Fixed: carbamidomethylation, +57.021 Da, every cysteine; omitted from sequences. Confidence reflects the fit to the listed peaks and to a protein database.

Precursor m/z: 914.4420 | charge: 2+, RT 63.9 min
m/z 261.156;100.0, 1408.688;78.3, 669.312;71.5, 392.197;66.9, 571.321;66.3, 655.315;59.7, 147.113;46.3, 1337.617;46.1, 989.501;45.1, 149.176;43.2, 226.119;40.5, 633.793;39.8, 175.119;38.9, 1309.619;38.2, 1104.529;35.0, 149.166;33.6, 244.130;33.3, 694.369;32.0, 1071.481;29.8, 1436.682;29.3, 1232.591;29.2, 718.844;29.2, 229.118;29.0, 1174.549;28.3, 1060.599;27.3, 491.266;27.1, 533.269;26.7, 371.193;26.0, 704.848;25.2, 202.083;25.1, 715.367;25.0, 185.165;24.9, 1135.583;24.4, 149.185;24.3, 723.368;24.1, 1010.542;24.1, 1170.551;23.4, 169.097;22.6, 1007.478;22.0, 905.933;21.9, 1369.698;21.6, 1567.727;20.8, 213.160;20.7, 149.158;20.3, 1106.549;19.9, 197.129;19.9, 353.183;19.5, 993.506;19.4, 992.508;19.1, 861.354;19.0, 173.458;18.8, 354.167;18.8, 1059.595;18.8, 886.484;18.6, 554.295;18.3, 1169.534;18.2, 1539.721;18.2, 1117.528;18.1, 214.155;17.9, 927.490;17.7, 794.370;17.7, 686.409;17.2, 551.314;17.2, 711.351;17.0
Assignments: y1 +K 147.113 | y2 +N 261.156 | y3 +M 392.197 | y4 +V 491.266 | y6 +GY 711.351 | y12 2+ 715.367 | b2 +AP 169.097 | b10 1117.528 | b11 +G 1174.549 | b12 +Y 1337.617 | b12 2+ 669.312 | b13 +V 1436.682 | b13 2+ 718.844 | b14 +M 1567.727 | y2-NH3 244.130 | a12 1309.619 | a13 1408.688 | a14 1539.721 | precursor-NH3 2+ 905.933
Rank 1: APDDKRESFAGYVMNK
Certainty: 0.99
Modified residues: none
Chemical formula: C79H122N22O26S
Monoisotopic mass: 1826.8621 Da
Explained intensity: 38%
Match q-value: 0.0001
Taxon: Fusobacterium nucleatum
Observed mass: 1826.869 Da

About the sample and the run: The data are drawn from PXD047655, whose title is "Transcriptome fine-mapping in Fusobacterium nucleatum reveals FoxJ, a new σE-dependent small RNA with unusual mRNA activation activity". The sample originates from Fusobacterium nucleatum subsp. nucleatum ATCC 23726. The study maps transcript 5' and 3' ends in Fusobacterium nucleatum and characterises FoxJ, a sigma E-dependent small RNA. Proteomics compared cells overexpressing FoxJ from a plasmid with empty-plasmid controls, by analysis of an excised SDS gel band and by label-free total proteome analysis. Experimental condition: strain: ATCC 23726; material: cells; genome: NZ_CP028109.1. Enzymatic digestion was performed using trypsin. Instrument and fragmentation method: Orbitrap Fusion, HCD.